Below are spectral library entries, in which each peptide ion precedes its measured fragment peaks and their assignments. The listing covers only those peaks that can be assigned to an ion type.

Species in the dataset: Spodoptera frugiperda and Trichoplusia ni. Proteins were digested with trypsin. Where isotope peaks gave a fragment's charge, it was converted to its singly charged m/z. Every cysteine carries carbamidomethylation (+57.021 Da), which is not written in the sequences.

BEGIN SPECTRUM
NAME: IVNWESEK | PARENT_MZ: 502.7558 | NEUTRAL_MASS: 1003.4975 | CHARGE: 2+
129.102: 26 = y1-H2O, 130.086: 11 = y1-NH3, 147.113: 41 = y1, 159.092: 16 = Imm-W, 185.165: 517 = a2, 213.160: 148 = b2, 214.119: 19 = int. VN, 258.146: 12 = y2-H2O, 273.135: 49 = int. NW-CO, 276.155: 22 = y2,
301.130: 83 = int. NW, 316.131: 14 = int. WE, 327.204: 24 = b3, 363.188: 172 = y3, 430.172: 49 = int. NWE, 437.705: 10 = y7-NH3(2+), 474.220: 46 = y4-H2O, 492.231: 142 = y4, 517.208: 32 = int. NWES, 678.310: 185 = y5,
774.338: 21 = y6-H2O, 775.327: 146 = y6-NH3, 792.353: 999 = y6, 874.397: 23 = y7-NH3, 891.421: 407 = y7
END SPECTRUM
Confidence: confident, 99%

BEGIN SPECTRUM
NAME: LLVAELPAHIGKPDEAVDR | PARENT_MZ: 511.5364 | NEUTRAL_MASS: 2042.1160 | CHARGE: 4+
141.102: 57 = int. PA-CO, 143.118: 154 = int. VA-CO, 169.097: 37 = int. PA, 171.113: 249 = int. VA, 173.092: 42 = int. AE-CO, 175.119: 173 = y1, 185.165: 61 = int. LV-CO, 199.180: 648 = a2, 201.088: 173 = int. AE, 211.145: 45 = int. LP,
213.160: 41 = int. LV, 223.156: 43 = int. HI-CO, 227.176: 217 = b2, 251.150: 33 = int. HI, 300.157: 160 = int. VAE, 306.158: 168 = int. PAH, 419.240: 36 = int. LPAH, 436.266: 33 = int. HIGK, 460.250: 41 = y4, 589.298: 167 = y5,
604.360: 37 = int. PAHIGK, 654.337: 144 = y12(2+), 801.374: 743 = y7, 859.452: 212 = y16(2+), 986.490: 503 = y9, 1236.634: 427 = y11, 1404.725: 999 = y13, 1517.813: 310 = y14, 1646.864: 85 = y15
END SPECTRUM
Confidence: confident, 99%